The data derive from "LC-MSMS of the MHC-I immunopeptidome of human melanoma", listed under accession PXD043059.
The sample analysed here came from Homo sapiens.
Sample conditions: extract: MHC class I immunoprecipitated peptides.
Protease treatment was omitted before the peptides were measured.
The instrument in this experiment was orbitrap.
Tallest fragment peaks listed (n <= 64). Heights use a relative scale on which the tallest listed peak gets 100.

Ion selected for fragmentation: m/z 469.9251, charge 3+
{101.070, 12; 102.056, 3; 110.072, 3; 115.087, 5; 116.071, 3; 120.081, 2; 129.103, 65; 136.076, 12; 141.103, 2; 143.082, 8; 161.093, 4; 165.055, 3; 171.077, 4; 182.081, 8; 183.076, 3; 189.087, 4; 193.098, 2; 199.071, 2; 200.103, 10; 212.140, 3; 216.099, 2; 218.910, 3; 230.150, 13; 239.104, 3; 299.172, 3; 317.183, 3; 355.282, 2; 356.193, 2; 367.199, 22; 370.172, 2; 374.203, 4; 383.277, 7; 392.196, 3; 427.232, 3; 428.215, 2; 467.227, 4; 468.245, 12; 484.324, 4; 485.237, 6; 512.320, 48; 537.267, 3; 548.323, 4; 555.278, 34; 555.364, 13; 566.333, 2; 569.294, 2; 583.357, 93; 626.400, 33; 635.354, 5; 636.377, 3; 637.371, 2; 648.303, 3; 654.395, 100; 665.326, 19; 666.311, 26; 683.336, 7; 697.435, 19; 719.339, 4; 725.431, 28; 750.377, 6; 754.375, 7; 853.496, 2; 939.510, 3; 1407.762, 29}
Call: RLLEAAAQSTKGY [99%]
PTMs: none
Calculated mass: 1406.7518 Da
Precursor mass error: +1.2 ppm
Identified fragments:
101.070,Imm-Q
102.056,Imm-E
115.087,int AA-CO
136.076,Imm-Y
143.082,int AA
161.093,int ST-CO
171.077,int ST-H2O
182.081,y1
189.087,int ST
200.103,int AQ
212.140,int TK-H2O
216.099,int QS
230.150,int TK
239.104,y2
299.172,int STK-H2O
317.183,int STK
355.282,a3
367.199,y3
374.203,int STKG
383.277,b3
468.245,y4
484.324,a4
512.320,b4
537.267,y5-H2O
555.278,y5
555.364,a5
566.333,b5-NH3
583.357,b5
626.400,a6
636.377,b6-H2O
637.371,b6-NH3
654.395,b6
665.326,y6-H2O
666.311,y6-NH3
683.336,y6
697.435,a7
725.431,b7
754.375,y7
853.496,b8
1407.762,p